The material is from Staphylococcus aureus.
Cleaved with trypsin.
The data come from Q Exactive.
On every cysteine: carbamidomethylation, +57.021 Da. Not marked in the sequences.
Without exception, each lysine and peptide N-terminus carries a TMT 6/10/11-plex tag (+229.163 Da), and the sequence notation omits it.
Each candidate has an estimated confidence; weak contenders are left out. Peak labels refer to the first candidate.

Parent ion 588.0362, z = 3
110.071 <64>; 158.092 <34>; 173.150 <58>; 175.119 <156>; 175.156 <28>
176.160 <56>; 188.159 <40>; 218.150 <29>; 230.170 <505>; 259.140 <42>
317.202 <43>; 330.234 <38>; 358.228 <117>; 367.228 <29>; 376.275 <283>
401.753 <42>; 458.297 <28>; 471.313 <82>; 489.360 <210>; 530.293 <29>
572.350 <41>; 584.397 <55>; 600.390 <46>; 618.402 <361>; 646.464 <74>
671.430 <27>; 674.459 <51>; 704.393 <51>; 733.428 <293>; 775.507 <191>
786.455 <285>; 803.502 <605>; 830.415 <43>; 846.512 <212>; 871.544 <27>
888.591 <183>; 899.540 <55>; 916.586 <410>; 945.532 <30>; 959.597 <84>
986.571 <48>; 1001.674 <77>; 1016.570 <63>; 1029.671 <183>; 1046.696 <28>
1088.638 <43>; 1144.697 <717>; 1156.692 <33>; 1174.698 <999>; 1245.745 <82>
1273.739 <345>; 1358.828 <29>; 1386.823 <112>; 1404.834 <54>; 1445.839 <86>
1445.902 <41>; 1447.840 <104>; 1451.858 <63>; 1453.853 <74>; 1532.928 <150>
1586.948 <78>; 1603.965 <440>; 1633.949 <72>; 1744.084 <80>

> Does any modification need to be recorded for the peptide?
The answer is no.

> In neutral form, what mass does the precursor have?
Mass (neutral) 1761.087 Da, computed as (m/z − 1.00728) × 3.

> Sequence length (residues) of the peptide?
Its length is 9 residues.

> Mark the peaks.
376.275 y1 +K, 489.360 y2 +L, 618.402 y3 +E, 733.428 y4 +D, 846.512 y5 +I, 959.597 y6 +I, 1088.638 y7 +E, 1445.902 y8 +K, 317.202 b1 +S, 674.459 b2 +K, 803.502 b3 +E, 916.586 b4 +I, 1029.671 b5 +I, 1144.697 b6 +D, 1273.739 b7 +E, 1386.823 b8 +L, 600.390 y3-H2O, 646.464 a2, 775.507 a3, 888.591 a4, 1001.674 a5, 1245.745 a7, 1358.828 a8, 230.170 whole tag

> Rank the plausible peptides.
SKEIIDELK (99%)